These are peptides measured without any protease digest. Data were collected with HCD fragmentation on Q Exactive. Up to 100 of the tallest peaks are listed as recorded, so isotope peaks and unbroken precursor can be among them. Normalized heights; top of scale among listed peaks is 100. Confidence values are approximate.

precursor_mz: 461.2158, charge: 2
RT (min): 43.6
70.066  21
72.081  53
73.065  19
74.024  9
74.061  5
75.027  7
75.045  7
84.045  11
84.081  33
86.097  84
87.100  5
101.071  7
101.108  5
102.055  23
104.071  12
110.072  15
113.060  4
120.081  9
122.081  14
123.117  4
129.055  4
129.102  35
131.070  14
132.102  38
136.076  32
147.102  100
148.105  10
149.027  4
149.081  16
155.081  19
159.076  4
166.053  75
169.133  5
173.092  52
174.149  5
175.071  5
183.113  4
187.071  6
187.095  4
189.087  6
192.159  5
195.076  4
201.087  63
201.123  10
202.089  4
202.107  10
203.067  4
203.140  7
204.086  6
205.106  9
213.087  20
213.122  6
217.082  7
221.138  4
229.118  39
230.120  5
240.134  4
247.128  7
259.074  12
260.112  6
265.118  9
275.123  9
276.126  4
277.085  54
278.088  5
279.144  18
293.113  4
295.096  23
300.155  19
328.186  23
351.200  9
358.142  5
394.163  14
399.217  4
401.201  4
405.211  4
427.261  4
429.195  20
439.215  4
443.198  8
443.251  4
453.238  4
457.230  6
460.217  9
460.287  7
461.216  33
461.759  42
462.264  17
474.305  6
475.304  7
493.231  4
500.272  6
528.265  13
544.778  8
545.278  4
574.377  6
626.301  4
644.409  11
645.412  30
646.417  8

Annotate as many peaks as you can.
166.053 → y1
295.096 → y2
394.163 → y3
493.231 → y4
201.087 → b2
300.155 → b3
429.195 → b4
528.265 → b5
277.085 → y2-H2O
173.092 → a2
401.201 → a4
500.272 → a5
461.216 → p++
328.186 → int VEV
457.230 → int EVEV
72.081 → V immonium
84.045 → E-H2O immonium
102.055 → E immonium
202.089 → b2 13C
278.088 → y2-H2O 13C

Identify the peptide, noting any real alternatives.
AEVEVVEM(+15.99)
Reliability: very high

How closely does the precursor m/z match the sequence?
From the calculated m/z, 461.2153, an error of +1.0 ppm follows.

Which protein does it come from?
Solute carrier family 12 member 6 (SLC12A6, Q9UHW9), residues 971 to 978; number of other genes with the same peptide: 3.